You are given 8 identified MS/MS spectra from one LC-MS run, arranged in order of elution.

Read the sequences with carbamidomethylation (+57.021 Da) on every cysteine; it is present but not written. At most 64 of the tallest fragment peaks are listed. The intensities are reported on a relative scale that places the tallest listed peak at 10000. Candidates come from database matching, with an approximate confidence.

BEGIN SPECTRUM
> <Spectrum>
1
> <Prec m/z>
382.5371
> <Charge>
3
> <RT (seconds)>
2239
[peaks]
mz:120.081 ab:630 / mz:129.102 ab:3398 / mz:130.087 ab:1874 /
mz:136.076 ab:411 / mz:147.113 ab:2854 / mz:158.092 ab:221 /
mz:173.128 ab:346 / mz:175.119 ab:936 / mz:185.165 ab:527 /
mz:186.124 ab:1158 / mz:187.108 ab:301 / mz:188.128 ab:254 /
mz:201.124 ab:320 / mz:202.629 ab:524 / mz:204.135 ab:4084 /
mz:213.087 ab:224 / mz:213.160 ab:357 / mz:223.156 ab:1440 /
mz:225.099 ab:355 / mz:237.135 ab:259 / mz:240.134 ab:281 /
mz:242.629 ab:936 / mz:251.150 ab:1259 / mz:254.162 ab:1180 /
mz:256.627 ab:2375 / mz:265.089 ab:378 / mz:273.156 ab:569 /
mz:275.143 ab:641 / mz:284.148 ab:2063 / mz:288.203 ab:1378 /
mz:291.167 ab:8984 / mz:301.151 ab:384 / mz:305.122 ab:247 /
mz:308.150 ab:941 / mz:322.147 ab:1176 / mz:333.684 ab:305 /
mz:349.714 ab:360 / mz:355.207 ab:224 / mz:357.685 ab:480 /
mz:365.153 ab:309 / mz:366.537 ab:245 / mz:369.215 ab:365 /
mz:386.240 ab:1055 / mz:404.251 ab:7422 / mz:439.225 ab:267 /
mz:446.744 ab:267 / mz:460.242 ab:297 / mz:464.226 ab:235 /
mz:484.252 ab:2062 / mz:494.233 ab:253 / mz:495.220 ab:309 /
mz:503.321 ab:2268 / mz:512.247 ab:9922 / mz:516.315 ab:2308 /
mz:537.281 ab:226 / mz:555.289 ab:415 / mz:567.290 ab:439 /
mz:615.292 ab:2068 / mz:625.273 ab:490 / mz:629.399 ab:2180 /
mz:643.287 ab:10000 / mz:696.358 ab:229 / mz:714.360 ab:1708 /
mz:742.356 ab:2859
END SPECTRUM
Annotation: 643.287 [b_5]; 512.247 [b_4]; 291.167 [y_3]; 404.251 [y_4]; 204.135 [y_2]; 129.102 [y_1-H2O]; 742.356 [b_6]; 147.113 [y_1]; 256.627 [b_4(2+)]; 503.321 [y_5]; 615.292 [a_5]; 484.252 [a_4]; 130.087 [y_1-NH3]; 714.360 [a_6]; 254.162 [b_2]; 322.147 [b_5(2+)]; 186.124 [y_2-H2O]; 386.240 [y_4-H2O]; 273.156 [y_3-H2O]; 185.165 [int VL-CO]; 202.629 [y_4(2+)]; 625.273 [b_5-H2O]; 213.160 [int VL]; 173.128 [int LS-CO]; 201.124 [int LS]; 495.220 [b_4-NH3]; 187.108 [y_2-NH3]; 237.135 [b_2-NH3]; 494.233 [b_4-H2O]; 355.207 [a_3]
Plausible peptides: {"PREEMVLSGK": "99%"}
Formula: C48H84N14O16S
Theoretical neutral mass: 1144.5910 Da

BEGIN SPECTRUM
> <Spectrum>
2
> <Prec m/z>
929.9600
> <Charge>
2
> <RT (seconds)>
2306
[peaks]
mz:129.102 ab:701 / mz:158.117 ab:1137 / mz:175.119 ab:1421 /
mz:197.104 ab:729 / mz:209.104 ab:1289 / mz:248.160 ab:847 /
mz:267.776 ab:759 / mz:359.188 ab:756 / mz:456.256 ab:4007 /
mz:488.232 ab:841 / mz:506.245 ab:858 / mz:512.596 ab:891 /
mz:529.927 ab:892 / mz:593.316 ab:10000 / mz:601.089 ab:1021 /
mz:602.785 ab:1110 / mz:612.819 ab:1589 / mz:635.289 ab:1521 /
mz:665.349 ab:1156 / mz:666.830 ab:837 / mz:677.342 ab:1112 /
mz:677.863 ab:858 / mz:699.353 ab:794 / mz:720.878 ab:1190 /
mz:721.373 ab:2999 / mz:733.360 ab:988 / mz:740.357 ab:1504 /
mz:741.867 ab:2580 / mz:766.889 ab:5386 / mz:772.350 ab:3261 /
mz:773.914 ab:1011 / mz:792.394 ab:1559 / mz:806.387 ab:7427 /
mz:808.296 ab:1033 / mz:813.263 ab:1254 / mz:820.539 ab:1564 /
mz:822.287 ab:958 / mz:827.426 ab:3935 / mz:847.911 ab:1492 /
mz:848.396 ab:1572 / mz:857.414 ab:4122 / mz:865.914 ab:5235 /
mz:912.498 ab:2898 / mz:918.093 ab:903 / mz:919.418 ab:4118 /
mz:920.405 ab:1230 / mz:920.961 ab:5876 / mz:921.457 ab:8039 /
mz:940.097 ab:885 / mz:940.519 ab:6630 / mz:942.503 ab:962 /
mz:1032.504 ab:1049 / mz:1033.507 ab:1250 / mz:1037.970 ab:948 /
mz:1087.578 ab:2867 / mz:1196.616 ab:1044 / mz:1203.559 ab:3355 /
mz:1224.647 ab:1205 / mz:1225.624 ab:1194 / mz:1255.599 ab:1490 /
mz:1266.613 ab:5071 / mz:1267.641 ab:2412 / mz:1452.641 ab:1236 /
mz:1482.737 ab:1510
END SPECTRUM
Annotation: 593.316 [b_5]; 921.457 [precursor-NH3(2+)]; 806.387 [b_13(2+)]; 940.519 [b_8]; 920.961 [precursor-H2O(2+)]; 1266.613 [y_10]; 919.418 [y_7]; 456.256 [b_4]; 827.426 [b_7]; 772.350 [y_6]; 1087.578 [b_9]; 741.867 [b_12(2+)]; 612.819 [b_10(2+)]; 848.396 [b_14-NH3(2+)]; 635.289 [y_5]; 1482.737 [b_12]; 847.911 [b_14-H2O(2+)]; 1033.507 [y_8 13C]; 1224.647 [b_10]; 677.342 [b_11(2+)]; 1032.504 [y_8]; 733.360 [b_12-NH3(2+)]; 506.245 [y_4]; 248.160 [y_2]; 488.232 [y_4-H2O]; 359.188 [y_3-H2O]; 197.104 [b_2-NH3]; 129.102 [y_1-H2O]
Plausible peptides: {"GRIEHPHLFHEEETK": "99%"}
Formula: C82H123N25O25
Theoretical neutral mass: 1857.9122 Da

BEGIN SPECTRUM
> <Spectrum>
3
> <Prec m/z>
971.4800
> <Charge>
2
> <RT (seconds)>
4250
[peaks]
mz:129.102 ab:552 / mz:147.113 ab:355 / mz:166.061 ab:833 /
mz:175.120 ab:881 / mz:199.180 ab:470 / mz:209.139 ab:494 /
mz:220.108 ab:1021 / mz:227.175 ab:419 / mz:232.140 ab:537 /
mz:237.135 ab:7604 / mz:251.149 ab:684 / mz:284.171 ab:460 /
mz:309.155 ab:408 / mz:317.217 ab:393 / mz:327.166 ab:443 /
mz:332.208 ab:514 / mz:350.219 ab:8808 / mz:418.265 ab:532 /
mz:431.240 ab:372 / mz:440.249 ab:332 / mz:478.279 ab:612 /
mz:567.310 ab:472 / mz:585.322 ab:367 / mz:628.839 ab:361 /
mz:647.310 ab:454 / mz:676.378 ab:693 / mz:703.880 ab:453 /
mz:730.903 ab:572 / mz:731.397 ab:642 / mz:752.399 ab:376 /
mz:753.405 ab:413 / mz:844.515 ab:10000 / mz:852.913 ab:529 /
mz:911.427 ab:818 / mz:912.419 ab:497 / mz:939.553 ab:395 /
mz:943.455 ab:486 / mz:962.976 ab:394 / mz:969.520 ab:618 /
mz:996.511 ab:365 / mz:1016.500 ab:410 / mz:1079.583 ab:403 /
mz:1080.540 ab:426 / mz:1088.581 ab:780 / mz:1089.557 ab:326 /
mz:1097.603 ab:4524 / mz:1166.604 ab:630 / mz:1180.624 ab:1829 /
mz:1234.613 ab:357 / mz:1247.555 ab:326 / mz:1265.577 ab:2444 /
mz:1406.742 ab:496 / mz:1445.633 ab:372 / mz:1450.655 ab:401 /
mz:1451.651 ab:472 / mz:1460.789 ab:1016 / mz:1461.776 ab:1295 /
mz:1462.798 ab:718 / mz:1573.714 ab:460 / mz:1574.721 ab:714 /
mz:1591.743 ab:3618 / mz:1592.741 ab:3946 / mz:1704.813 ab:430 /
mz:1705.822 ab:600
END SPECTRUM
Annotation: 350.219 [b_3]; 237.135 [b_2]; 1592.741 [y_14 13C]; 1591.743 [y_14]; 1265.577 [y_11]; 911.427 [y_7]; 1574.721 [y_14-NH3]; 676.378 [b_6]; 251.149 [int HL]; 1705.822 [y_15 13C]; 129.102 [y_1-H2O]; 852.913 [y_15(2+)]; 332.208 [b_3-H2O]; 209.139 [a_2]; 284.171 [y_2]; 1573.714 [y_14-H2O]; 647.310 [y_5]; 327.166 [int PTQ]; 1704.813 [y_15]; 309.155 [int PTQ-H2O]; 431.240 [y_3]; 147.113 [y_1]; 440.249 [int LPTQ]; 1247.555 [y_11-H2O]
Plausible peptides: {"VHLPTQPAADTYSEFHK as its M+1 isotope": "90%"}
Formula: C88H129N23O27
Theoretical neutral mass: 1939.9428 Da

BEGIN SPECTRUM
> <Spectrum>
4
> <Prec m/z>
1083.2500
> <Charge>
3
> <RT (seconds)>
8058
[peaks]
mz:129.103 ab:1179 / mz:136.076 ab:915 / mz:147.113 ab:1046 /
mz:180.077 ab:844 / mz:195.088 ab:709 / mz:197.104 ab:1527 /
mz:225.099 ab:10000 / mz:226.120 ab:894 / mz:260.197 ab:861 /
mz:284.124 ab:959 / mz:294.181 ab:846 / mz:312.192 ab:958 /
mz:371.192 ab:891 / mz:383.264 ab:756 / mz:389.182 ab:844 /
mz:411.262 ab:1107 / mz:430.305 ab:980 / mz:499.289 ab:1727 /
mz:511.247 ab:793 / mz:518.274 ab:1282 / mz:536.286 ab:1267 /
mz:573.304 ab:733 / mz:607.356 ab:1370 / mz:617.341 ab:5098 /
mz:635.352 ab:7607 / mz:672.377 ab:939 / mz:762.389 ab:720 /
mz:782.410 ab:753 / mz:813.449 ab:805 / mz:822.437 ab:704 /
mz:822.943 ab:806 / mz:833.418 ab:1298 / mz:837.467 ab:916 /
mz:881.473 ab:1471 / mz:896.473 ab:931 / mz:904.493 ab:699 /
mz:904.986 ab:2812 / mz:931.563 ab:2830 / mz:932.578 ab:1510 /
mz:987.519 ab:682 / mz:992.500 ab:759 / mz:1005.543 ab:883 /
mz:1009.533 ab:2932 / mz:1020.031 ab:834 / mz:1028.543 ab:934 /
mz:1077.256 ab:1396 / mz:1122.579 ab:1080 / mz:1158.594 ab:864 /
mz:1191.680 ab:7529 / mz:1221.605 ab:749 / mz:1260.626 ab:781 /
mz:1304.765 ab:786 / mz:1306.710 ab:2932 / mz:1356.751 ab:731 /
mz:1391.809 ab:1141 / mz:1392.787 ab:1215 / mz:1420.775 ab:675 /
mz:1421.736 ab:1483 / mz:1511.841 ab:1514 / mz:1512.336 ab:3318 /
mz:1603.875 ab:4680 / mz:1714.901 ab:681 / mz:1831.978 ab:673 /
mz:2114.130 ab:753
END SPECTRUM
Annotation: 225.099 [b_2]; 635.352 [b_6]; 1191.680 [y_10]; 617.341 [b_6-H2O]; 1603.875 [y_14]; 1512.336 [y_28(2+) 13C]; 1306.710 [y_24(2+)]; 931.563 [y_8]; 499.289 [int PTATK]; 197.104 [a_2]; 1511.841 [y_28(2+)]; 1077.256 [precursor-NH3(3+)]; 607.356 [a_6]; 518.274 [b_5-H2O]; 536.286 [b_5]; 129.103 [y_1-H2O]; 1391.809 [y_12]; 411.262 [int PTLV]; 147.113 [y_1]; 430.305 [y_4]; 284.124 [int PDA]; 312.192 [int PTL]; 672.377 [int PQYLAV]; 1028.543 [b_20(2+)]; 136.076 [imm. Y]; 226.120 [int QP]; 371.192 [int PTAT]; 1005.543 [b_10]; 1158.594 [b_22(2+)]; 260.197 [y_2]; 294.181 [int PTL-H2O]; 389.182 [int YPQ]; 1020.031 [b_20-NH3(2+)]; 822.943 [b_16(2+) 13C]; 813.449 [b_16-H2O(2+)]; 1304.765 [y_11]; 2114.130 [y_19]; 573.304 [int PQYLA]; 762.389 [int PYPQYL]; 822.437 [b_16(2+)]; 904.493 [b_9]; 987.519 [b_10-H2O]; 1714.901 [y_15-NH3]
Plausible peptides: {"HSPTLVPTATKPDAVQPDSLPYPQYLAVIK as its M+1 isotope": "90%"}
Formula: C150H236N36O44
Theoretical neutral mass: 3245.7336 Da

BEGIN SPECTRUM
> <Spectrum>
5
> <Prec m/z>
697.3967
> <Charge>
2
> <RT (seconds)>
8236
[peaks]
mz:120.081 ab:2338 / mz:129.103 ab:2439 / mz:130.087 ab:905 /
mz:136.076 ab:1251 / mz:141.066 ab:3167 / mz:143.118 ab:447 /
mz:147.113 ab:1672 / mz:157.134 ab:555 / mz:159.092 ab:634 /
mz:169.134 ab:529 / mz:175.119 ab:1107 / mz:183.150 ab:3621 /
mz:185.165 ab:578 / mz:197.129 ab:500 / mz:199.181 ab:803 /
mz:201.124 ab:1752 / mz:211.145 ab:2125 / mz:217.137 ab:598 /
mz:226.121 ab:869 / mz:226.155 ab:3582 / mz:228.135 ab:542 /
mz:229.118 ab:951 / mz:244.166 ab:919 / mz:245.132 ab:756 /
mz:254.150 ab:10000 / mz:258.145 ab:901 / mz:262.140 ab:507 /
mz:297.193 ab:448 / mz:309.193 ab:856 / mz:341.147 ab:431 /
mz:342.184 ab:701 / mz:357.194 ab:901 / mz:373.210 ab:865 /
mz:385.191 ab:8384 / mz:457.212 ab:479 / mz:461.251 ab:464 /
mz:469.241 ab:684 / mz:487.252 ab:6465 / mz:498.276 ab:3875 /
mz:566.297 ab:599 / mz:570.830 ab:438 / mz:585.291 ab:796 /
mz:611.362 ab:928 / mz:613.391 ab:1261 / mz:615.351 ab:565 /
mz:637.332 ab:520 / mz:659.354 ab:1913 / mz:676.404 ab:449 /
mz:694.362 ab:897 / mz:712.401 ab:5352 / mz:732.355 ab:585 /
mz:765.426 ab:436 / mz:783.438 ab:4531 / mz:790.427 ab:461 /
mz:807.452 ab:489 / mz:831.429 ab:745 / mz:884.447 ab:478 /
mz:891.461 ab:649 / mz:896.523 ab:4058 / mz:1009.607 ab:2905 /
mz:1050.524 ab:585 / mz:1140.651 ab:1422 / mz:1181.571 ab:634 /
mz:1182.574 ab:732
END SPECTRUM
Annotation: 254.150 [b_2]; 385.191 [b_3]; 487.252 [y_4]; 712.401 [y_6]; 783.438 [y_7]; 896.523 [y_8]; 498.276 [b_4]; 226.155 [a_2]; 141.066 [b_1]; 1009.607 [y_9]; 129.103 [y_1-H2O]; 147.113 [y_1]; 1140.651 [y_10]; 611.362 [b_5]; 130.087 [y_1-NH3]; 357.194 [a_3]; 226.121 [int PQ]; 245.132 [int LM]; 469.241 [y_4-H2O]; 566.297 [int PKPQD]; 217.137 [int LM-CO]; 615.351 [y_5]; 262.140 [y_2]; 297.193 [int APK]; 570.830 [y_10(2+)]; 765.426 [y_7-H2O]; 341.147 [int PQD]
Plausible peptides: {"[Carbamyl]-PLMLIAPKPQDK": "99%"}
Formula: C63H108N16O17S
Theoretical neutral mass: 1392.7799 Da

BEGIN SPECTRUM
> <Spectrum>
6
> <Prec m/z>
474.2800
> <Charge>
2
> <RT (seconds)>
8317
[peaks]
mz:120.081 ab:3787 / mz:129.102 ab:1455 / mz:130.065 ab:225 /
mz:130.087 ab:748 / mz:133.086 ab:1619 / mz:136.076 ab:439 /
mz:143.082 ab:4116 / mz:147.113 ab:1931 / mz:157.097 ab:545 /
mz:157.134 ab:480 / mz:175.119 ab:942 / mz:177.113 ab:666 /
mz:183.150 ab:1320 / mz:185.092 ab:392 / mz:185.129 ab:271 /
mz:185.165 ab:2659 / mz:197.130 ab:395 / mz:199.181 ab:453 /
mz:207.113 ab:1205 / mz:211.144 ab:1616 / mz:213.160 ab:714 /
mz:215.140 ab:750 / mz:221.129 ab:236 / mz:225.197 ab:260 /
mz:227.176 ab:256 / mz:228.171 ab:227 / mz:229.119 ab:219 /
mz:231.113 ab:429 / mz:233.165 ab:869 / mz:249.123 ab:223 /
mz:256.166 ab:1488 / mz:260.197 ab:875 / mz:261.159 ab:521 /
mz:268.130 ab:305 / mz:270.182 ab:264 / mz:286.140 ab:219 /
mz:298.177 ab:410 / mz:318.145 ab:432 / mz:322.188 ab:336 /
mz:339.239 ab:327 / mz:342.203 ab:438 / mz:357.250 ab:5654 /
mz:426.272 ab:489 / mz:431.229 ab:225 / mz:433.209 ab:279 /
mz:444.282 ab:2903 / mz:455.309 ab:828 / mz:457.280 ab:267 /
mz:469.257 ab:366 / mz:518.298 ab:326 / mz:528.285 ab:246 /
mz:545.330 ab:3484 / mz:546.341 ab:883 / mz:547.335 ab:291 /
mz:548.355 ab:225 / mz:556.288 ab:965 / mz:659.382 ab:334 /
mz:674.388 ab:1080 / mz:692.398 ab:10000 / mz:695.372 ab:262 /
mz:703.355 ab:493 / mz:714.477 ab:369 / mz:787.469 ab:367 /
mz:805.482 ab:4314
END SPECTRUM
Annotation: 692.398 [y_6]; 357.250 [y_3]; 805.482 [y_7]; 143.082 [b_1]; 120.081 [imm. F]; 545.330 [y_5]; 444.282 [y_4]; 147.113 [y_1]; 211.144 [int PI]; 256.166 [b_2]; 129.102 [y_1-H2O]; 183.150 [int PI-CO]; 674.388 [y_6-H2O]; 260.197 [y_2]; 233.165 [int IF-CO]; 130.087 [y_1-NH3]; 157.097 [int SP-CO]; 261.159 [int IF]; 426.272 [y_4-H2O]; 231.113 [int FT-H2O]; 298.177 [int SPI]; 185.092 [int SP]; 787.469 [y_7-H2O]; 339.239 [y_3-H2O]; 268.130 [int TSP-H2O]; 433.209 [int FTSP]; 221.129 [int FT-CO]; 228.171 [a_2]; 249.123 [int FT]; 286.140 [int TSP]
Plausible peptides: {"[Carbamyl]-VIFTSPIK": "99%"}
Formula: C45H74N10O12
Theoretical neutral mass: 946.5488 Da

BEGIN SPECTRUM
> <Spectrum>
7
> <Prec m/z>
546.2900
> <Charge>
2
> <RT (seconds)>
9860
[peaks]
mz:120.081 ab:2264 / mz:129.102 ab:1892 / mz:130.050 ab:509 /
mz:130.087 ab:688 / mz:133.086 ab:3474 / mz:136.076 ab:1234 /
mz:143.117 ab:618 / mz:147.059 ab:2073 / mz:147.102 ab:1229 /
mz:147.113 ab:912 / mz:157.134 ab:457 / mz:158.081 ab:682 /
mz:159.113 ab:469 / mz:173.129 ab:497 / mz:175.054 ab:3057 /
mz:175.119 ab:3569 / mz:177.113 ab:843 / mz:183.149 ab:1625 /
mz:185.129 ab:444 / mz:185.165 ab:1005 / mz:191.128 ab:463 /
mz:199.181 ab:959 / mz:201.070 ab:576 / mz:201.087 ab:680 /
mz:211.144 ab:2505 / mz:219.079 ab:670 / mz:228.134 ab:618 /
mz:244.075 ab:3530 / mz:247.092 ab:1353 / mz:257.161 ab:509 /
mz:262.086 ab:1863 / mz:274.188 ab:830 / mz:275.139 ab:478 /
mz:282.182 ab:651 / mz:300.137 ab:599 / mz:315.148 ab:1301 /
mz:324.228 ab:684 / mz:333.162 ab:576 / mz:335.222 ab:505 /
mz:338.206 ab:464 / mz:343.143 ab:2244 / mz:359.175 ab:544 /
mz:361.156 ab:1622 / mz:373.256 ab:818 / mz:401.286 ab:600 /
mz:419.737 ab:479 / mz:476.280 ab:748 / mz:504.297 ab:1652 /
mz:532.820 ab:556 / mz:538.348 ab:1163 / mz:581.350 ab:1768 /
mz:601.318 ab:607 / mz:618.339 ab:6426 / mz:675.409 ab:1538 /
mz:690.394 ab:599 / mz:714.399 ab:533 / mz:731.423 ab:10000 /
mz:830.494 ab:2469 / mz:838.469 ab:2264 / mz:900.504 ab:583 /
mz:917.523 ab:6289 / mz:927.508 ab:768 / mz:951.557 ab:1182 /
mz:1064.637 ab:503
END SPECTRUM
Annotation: 731.423 [y_6]; 618.339 [y_5]; 917.523 [y_8]; 175.119 [y_1]; 244.075 [b_2-H2O]; 175.054 [b_1]; 830.494 [y_7]; 343.143 [b_3-H2O]; 147.059 [a_1]; 262.086 [b_2]; 504.297 [y_4]; 361.156 [b_3]; 274.188 [y_2]; 373.256 [y_3]; 228.134 [int LN]; 601.318 [y_5-NH3]; 900.504 [y_8-NH3]; 333.162 [a_3]; 359.175 [int LNM]; 714.399 [y_6-NH3]; 257.161 [y_2-NH3]
Plausible peptides: {"[Carbamyl]-MSVLNMVVR": "99%"}
Formula: C45H82N14O13S2
Theoretical neutral mass: 1090.5627 Da

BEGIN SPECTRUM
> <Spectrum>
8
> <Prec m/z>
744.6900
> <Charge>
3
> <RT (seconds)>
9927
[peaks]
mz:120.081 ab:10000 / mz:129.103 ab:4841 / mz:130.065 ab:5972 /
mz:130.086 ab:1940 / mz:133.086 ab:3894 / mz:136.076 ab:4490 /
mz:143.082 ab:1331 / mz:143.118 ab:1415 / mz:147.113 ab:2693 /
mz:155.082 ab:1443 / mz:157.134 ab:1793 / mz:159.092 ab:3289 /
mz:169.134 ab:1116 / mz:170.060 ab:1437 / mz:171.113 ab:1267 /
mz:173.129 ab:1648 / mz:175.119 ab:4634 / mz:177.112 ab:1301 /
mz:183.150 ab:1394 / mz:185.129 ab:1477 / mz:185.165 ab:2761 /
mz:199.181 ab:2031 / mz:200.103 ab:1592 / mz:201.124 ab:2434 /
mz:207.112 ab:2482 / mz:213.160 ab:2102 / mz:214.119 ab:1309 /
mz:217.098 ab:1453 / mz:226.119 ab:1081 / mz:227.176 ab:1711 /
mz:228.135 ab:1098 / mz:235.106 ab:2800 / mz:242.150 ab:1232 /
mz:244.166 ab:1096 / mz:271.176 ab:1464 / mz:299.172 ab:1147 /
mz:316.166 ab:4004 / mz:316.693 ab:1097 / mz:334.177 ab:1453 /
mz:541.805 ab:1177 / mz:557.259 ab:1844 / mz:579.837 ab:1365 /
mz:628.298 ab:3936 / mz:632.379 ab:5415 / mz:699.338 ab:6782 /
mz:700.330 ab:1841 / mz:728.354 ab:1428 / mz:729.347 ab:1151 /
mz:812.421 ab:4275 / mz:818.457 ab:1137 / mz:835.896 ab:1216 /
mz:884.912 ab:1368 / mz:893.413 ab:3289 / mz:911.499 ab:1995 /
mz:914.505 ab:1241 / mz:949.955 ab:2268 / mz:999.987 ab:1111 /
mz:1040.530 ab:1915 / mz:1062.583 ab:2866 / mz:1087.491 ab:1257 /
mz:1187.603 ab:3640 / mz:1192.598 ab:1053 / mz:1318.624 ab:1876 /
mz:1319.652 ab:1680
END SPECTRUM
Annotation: 120.081 [imm. F]; 699.338 [y_6]; 175.119 [y_1]; 812.421 [y_7]; 316.166 [b_3-H2O]; 628.298 [y_5]; 1187.603 [y_10]; 893.413 [y_15(2+)]; 235.106 [b_2]; 185.165 [int VL-CO]; 207.112 [a_2]; 949.955 [y_16(2+)]; 213.160 [int VL]; 1040.530 [y_9]; 557.259 [y_4]; 157.134 [int LA-CO]; 185.129 [int LA]; 217.098 [b_2-H2O]; 334.177 [b_3]; 728.354 [y_12(2+)]; 143.082 [int AA]; 835.896 [y_14(2+)]
Plausible peptides: {"FSVLN[Deamidated]SQHMFEVLAAMNHR": "85%", "another sequence or form": "15%"}
Formula: C98H150N28O28S2
Theoretical neutral mass: 2231.0616 Da

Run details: The sample was prepared from Homo sapiens. Sample conditions: run type: fraction series; strain: HEK293; material: cells; dose: 250 µg peptide; fraction: 05. Peptides were produced with trypsin as the protease. MS/MS fragmentation: HCD.